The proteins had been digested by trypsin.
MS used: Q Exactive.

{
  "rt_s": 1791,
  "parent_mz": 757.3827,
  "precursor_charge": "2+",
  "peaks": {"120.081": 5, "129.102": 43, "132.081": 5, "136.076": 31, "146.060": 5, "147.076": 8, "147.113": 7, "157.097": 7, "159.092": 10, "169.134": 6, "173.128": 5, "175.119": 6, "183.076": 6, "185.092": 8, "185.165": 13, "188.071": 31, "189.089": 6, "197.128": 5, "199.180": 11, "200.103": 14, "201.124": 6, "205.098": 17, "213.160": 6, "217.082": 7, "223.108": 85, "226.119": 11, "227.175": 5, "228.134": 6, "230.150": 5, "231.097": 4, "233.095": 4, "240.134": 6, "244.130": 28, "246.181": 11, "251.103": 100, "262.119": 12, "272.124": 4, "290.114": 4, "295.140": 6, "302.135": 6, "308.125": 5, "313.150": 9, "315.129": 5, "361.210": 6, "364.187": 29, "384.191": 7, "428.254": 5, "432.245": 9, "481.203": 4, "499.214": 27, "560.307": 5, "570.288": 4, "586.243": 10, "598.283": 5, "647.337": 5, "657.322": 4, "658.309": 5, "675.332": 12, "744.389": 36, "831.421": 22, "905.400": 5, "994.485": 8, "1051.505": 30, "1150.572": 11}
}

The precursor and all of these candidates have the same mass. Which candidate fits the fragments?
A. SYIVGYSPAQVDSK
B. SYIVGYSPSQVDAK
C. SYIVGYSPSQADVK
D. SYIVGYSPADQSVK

Select C (SYIVGYSPSQADVK). b and y ions matched: 9 for A, 11 for B, 13 for C and 10 for D.

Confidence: 99%
Peak annotations: 129.102 is y1-18; 136.076 is immonium Y; 147.113 is y1; 157.097 is int(VG); 185.092 is int(SP); 185.165 is int(IV-28); 200.103 is int(QA); 213.160 is int(IV); 223.108 is a2; 233.095 is b2-18; 246.181 is y2; 251.103 is b2; 272.124 is int(SPS); 290.114 is int(GYS-18); 295.140 is int(PSQ-18); 308.125 is int(GYS); 313.150 is int(PSQ); 315.129 is int(QAD); 361.210 is y3; 364.187 is b3; 384.191 is int(PSQA); 432.245 is y4; 499.214 is int(PSQAD); 560.307 is y5; 598.283 is int(PSQADV); 647.337 is y6; 744.389 is y7; 831.421 is y8; 994.485 is y9; 1051.505 is y10; 1150.572 is y11